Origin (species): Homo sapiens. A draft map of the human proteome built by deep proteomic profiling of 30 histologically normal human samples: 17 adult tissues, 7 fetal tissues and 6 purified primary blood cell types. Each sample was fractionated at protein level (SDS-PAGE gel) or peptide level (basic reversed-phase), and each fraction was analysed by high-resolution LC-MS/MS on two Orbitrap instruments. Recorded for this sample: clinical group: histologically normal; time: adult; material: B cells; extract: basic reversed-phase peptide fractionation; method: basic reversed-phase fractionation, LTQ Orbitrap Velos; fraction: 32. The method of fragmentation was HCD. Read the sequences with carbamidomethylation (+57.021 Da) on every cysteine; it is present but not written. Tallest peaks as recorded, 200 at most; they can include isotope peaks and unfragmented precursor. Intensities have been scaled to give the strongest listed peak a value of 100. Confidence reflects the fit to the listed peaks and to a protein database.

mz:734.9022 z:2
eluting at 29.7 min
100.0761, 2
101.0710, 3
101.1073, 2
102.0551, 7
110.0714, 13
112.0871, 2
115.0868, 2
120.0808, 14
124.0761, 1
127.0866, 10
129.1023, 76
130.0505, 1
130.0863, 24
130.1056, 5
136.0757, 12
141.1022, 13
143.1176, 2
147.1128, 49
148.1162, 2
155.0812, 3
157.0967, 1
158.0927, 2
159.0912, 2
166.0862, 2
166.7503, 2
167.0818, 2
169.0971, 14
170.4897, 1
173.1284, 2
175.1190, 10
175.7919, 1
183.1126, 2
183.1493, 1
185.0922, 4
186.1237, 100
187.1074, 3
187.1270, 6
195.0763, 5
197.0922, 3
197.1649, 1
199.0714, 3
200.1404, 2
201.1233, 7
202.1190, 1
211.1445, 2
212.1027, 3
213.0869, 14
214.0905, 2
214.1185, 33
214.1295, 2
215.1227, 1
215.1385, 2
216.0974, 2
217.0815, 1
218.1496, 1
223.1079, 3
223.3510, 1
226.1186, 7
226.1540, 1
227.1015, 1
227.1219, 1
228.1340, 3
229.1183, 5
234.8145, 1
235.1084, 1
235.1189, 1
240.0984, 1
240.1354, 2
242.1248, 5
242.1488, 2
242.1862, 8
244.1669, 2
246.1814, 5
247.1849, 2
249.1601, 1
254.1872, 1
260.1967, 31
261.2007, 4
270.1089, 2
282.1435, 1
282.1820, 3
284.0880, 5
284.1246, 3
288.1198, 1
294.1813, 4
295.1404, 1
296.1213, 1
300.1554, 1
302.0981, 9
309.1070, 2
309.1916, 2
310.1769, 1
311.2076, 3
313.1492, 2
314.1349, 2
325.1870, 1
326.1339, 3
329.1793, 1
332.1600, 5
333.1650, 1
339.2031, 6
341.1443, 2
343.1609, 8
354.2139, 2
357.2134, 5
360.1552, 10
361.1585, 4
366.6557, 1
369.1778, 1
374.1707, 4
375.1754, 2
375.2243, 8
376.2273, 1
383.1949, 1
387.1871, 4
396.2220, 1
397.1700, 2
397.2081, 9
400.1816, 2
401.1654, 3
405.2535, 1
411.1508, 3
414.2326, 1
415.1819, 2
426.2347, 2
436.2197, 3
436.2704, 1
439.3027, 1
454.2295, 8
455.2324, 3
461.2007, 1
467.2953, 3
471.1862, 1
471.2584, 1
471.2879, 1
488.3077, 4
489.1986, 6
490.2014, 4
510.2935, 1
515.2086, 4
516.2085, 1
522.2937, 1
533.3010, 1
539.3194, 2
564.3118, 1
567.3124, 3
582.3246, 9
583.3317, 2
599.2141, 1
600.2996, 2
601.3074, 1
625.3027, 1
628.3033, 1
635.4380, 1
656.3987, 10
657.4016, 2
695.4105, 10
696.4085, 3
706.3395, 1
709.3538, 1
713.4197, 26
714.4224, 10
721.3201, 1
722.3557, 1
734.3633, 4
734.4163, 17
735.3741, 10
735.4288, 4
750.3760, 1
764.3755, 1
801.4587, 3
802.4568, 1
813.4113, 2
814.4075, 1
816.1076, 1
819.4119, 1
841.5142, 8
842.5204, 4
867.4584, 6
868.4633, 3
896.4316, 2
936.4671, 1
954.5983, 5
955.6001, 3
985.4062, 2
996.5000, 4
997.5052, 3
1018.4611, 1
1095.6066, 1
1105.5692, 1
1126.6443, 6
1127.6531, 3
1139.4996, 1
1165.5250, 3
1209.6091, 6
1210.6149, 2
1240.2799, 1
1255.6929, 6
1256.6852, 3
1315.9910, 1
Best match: NVEGDLKGPALDIK
Match probability: 99%
Lower-ranked matches: nothing close
Formula: C64H109N17O22; Precursor error: -2.4 ppm; Explained intensity: 62%; Cleavages seen: 11 of 13; Organism: Homo sapiens; Order not fixed by the main ion series: N1-V2, P9-A10
Peak assignments:
- 186.12: a2
- 129.10: y1-18
- 147.11: y1
- 214.12: b2
- 260.20: y2
- 713.42: y7
- 130.09: y1-17
- 169.10: internal-PA
- 141.10: internal-PA-28
- 127.09: internal-GP-28
- 656.40: y6
- 714.42: y7 isotope
- 695.41: y7-18
- 397.21: internal-PALD
- 302.10: internal-EGD
- 242.19: y2-18
- 375.22: y3
- 343.16: b3
- 841.51: y8
- 102.06: imm(E)
- 226.12: internal-GPA
- 201.12: internal-VE-28
- 1126.64: y11
- 1209.61: b12
- 1255.69: y12
- 187.13: a2 isotope
- 339.20: internal-GPAL
- 130.11: y1-18 isotope
- 954.60: y9
- 284.09: internal-EGD-18
- 229.12: internal-VE
- 357.21: y7^2
- 261.20: y2 isotope
- 488.31: y4
- 515.21: b5
- 842.52: y8 isotope
- 197.09: b2-17
- 1127.65: y11 isotope
- 401.17: internal-VEGD
- 1256.69: y12 isotope
- 326.13: b3-17
- 696.41: y7-18 isotope
- 955.60: y9 isotope
- 155.08: internal-GP
- 282.18: internal-PAL
- 657.40: y6 isotope
- 354.21: internal-KGPA
- 415.18: internal-EGDL
- 148.12: y1 isotope
- 400.18: b4
- 813.41: b8
- 1210.61: b12 isotope
- 101.11: imm(K)
- 215.12: b2 isotope
- 414.23: internal-GDLK
- 510.29: internal-PALDI
- 516.21: b5 isotope
- 814.41: b8 isotope
- 376.23: y3 isotope
- 300.16: internal-ALD
- 227.12: internal-GPA isotope